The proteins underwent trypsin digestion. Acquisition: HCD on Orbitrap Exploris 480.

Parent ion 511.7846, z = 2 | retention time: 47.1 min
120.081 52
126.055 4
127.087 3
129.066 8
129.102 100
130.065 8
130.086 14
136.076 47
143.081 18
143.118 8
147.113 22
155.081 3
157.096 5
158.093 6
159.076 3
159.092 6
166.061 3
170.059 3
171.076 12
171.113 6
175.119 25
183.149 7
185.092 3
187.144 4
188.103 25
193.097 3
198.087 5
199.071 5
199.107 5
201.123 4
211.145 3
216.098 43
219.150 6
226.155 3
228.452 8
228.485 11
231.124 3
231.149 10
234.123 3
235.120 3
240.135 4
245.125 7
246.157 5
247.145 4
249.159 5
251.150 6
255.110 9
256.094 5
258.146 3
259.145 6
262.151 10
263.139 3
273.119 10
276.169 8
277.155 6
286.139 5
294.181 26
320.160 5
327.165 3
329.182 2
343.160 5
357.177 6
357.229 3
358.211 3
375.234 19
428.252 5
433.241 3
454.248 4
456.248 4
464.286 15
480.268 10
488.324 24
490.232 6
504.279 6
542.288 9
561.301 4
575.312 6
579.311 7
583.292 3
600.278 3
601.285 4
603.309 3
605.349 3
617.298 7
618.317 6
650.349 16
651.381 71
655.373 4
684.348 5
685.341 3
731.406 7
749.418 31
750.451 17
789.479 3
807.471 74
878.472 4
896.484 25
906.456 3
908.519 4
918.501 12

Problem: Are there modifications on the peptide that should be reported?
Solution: No, there is none to report.

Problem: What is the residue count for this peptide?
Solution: 9 amino acid residues.

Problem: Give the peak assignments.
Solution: y1 175.12, y2 262.15, y3 375.23, y4 488.32, y5 651.38, y6 750.45, y7 807.47, y8 908.52, b2 216.10, b3 273.12, y1-NH3 158.09, y3-H2O 357.23, y3-NH3 358.21, b2-H2O 198.09, b2-NH3 199.07, b3-H2O 255.11, b3-NH3 256.09, a2 188.10, a3 245.13, int. TGV-H2O 240.14, int. TGV 258.15, int. GVY 320.16, int. GVYL 433.24, Imm-Y 136.08

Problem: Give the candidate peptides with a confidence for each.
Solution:
* NTGVYLISR [99%]

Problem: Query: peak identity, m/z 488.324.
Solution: That peak, m/z 488.324, is y4: the last 4 residues (LISR), charge 1+.

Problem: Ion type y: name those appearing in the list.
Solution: y1, y2, y3, y4, y5, y6, y7 and y8.